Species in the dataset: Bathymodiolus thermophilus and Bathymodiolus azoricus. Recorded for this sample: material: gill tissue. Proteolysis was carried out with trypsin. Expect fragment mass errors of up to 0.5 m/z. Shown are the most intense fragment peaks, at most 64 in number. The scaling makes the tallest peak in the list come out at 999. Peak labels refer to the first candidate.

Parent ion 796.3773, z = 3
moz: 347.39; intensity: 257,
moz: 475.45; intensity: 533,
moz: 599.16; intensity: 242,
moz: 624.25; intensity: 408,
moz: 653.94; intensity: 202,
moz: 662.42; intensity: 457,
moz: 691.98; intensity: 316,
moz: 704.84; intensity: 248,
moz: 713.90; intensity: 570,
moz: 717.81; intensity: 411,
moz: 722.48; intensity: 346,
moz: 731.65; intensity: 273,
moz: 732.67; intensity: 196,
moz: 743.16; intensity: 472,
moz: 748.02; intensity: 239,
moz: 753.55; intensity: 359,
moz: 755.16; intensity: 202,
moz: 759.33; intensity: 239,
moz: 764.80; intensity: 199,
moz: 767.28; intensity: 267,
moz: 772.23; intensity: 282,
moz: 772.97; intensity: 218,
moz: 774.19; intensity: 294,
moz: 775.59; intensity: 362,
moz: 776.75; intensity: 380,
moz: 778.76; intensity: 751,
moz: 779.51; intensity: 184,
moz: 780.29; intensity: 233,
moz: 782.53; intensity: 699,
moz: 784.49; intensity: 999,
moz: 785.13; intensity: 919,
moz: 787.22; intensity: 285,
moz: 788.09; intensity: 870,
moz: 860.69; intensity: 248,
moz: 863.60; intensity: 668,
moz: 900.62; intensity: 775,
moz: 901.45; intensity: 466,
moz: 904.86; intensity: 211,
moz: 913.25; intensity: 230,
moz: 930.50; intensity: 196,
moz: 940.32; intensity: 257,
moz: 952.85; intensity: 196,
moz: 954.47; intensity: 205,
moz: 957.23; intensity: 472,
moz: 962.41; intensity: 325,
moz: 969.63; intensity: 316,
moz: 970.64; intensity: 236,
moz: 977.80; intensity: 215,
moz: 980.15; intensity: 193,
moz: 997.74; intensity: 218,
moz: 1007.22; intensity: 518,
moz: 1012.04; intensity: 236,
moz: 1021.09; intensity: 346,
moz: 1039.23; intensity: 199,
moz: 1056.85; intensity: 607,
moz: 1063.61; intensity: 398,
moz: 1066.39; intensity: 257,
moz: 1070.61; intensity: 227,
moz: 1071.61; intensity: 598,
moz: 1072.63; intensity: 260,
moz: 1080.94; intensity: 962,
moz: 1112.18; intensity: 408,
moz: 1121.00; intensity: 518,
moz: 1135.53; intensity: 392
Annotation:
* 347.39 = y3
* 475.45 = y5
* 599.16 = y11++
* 662.42 = b6
* 776.75 = b7
* 863.60 = y16++
* 900.62 = b16++
* 913.25 = y17++
* 1007.22 = y19++
* 1021.09 = b19++
* 1056.85 = b20++
* 1063.61 = b9
* 1080.94 = y20++
Ranking:
- NLFTSVNWTGATDDNYIGAAEK (prob. 99%)
Molecular formula: C105H155N27O37; Mass error: +1.0 ppm; Matched intensity: 26%; Backbone bonds with an ion: 11 of 21; Residues whose order the peaks leave open: N1-L2, T4-S5, W8-T9, G10-A11, T12-Y16, G18-A19, E21-K22